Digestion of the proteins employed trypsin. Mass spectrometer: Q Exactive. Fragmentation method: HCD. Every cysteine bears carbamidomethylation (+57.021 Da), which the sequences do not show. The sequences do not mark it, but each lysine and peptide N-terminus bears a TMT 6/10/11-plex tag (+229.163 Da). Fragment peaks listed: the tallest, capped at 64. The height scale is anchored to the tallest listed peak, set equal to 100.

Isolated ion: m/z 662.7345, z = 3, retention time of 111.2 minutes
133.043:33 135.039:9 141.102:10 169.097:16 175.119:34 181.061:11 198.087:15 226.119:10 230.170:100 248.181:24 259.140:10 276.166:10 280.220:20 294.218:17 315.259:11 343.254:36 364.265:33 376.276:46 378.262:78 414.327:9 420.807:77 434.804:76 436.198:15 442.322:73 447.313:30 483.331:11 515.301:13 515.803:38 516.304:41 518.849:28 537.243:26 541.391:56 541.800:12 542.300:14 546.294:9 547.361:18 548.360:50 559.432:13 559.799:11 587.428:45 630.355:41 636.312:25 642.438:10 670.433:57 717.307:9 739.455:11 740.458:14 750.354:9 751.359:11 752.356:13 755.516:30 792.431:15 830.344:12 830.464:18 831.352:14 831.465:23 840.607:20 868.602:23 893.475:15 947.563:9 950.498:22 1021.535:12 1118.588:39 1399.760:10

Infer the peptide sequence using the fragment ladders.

Precursor m/z 662.7345 at 3+ works out to 1985.182 Da neutral mass.

y series read C-terminus first; origin at water plus a proton (19.018):
y1 376.276: +357.258 = K(+229.16)
y2 447.313: +71.037 = A
y3 548.360: +101.047 = T
y5 792.431: +244.071 = a gap consistent with D + E, or M(+15.99) + P
y6 893.475: +101.044 = T
y7 950.498: +57.023 = G
y8 1021.535: +71.037 = A
y9 1118.588: +97.053 = P
y ion 1399.760: +281.172 = residues not identified by this step
Step from the last y ion to MH+: 586.43 = K(+229.16) with the terminal +229.16

Take a proton (1.007) as the start and read the b series from the N-terminus:
b1 587.428: +586.421 = K(+229.16) with the terminal +229.16
b3 755.516: +168.088 = a gap consistent with A + P
b4 868.602: +113.086 = L/I

Putting the steps together: K(168.088 Da)LPAGT(244.071 Da)TAK. This is not a full sequence. L stands for leucine or isoleucine, which have the same mass.

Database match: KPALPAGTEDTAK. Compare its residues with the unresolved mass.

168.088 Da is PA, whose residues add up to 168.090.
244.071 Da is ED, whose residues add up to 244.070.
The peptide's calculated mass is 1985.177 Da.

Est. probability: 0.99
Peak assignments: internal-PAG at 226.119, whole tag at 230.170, b1++ at 294.218, y1 at 376.276, b3++ at 378.262, b4++ at 434.804, y2 at 447.313, b5++ at 483.331, b6++ at 518.849, b7++ at 547.361, y3 at 548.360, a1 at 559.432, y9++ at 559.799, b1 at 587.428, b3 at 755.516, y5 at 792.431, a4 at 840.607, b4 at 868.602, y6 at 893.475, y7 at 950.498, y8 at 1021.535, y9 at 1118.588, y12 at 1399.760